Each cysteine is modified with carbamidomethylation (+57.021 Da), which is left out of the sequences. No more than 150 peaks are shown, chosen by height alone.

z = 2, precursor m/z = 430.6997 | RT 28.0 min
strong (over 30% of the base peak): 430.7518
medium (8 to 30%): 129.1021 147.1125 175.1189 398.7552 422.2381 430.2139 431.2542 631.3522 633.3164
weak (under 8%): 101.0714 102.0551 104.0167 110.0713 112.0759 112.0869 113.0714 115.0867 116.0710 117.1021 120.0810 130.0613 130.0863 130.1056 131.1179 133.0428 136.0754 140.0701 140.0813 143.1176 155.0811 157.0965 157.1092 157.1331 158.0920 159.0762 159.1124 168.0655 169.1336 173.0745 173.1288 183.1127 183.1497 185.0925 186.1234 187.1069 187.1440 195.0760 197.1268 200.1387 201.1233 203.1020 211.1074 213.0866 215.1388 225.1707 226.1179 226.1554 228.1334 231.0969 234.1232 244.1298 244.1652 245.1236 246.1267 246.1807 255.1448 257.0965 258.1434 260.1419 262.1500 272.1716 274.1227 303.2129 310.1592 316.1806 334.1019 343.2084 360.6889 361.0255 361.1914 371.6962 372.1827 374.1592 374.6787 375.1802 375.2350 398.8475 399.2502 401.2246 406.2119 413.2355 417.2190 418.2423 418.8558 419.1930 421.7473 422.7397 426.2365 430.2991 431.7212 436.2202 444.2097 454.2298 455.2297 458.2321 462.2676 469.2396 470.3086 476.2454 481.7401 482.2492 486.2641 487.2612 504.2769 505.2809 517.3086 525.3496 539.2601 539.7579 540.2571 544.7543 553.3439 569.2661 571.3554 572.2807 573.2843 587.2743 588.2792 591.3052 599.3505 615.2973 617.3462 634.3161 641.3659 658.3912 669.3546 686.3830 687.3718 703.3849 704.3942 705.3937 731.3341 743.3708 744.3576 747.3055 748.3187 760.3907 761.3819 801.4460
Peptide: LCEDAPR, fairly confident, 90%
Modified residues: only the fixed ones; Elemental formula: C34H57N11O13S; Precursor error: -1.1 ppm; Backbone bonds with an ion: 6 of 6; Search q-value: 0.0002; Residues the ladder does not order: none
Fragment annotation: y1 175.1189 | y2 272.1716 | y3 343.2084 | y4 458.2321 | y5 587.2743 | y6 747.3055 | y6++ 374.1592 | b2 274.1227 | y1-H2O 157.1092 | y1-NH3 158.0920 | y2-NH3 255.1448 | y5-H2O 569.2661 | E immonium 102.0551 | R-NH3 immonium 112.0869 | C(cam) immonium 133.0428 | y5 M+1 588.2792

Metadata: Sample: Mus musculus. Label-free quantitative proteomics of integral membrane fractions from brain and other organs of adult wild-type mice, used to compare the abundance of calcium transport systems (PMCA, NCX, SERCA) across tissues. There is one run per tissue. Protein cleavage by trypsin.